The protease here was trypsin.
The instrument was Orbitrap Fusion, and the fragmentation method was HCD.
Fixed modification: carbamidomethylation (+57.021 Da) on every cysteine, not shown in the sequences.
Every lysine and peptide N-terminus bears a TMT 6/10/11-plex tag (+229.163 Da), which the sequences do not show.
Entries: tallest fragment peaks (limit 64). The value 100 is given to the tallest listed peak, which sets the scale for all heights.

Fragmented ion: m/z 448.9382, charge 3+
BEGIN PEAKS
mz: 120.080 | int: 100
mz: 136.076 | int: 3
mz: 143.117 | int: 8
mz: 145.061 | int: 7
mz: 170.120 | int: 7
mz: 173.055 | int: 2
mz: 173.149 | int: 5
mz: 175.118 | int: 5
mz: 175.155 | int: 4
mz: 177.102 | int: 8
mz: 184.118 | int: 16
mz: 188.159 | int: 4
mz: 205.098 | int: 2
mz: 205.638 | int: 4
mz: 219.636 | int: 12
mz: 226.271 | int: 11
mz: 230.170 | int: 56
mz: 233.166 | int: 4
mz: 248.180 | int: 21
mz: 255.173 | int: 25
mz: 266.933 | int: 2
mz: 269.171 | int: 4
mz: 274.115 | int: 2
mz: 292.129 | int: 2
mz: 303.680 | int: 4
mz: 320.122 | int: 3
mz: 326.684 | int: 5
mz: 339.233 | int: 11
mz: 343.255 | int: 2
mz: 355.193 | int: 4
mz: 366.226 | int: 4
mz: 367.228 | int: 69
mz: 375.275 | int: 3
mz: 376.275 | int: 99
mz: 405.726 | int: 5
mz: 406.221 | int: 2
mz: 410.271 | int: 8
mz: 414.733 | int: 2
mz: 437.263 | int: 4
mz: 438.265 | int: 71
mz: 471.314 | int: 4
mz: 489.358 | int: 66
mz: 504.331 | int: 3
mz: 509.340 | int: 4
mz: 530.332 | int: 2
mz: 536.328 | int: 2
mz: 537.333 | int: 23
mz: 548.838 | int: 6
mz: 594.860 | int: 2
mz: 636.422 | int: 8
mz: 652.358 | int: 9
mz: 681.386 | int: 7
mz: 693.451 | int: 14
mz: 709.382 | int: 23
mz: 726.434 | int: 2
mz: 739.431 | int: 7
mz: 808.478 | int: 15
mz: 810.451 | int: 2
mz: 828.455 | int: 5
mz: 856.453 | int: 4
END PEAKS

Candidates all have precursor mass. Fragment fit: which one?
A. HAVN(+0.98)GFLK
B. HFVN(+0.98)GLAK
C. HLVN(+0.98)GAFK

HAVN(+0.98)GFLK, listed as A.

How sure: 0.99
Marked peaks: [(120.08, "imm F"), (145.06, "internal N(+0.98)G-CO"), (173.06, "internal N(+0.98)G"), (177.10, "internal GF-CO"), (184.12, "b1 2+"), (205.10, "internal GF"), (219.64, "b2 2+"), (230.17, "tag ion"), (269.17, "b3 2+"), (320.12, "internal N(+0.98)GF"), (326.68, "b4 2+"), (339.23, "a1"), (355.19, "b5 2+"), (367.23, "b1"), (376.28, "y1"), (410.27, "a2"), (438.27, "b2"), (489.36, "y2"), (509.34, "a3"), (537.33, "b3"), (636.42, "y3"), (652.36, "b4"), (681.39, "a5"), (693.45, "y4"), (709.38, "b5"), (808.48, "y5"), (828.46, "a6"), (856.45, "b6")]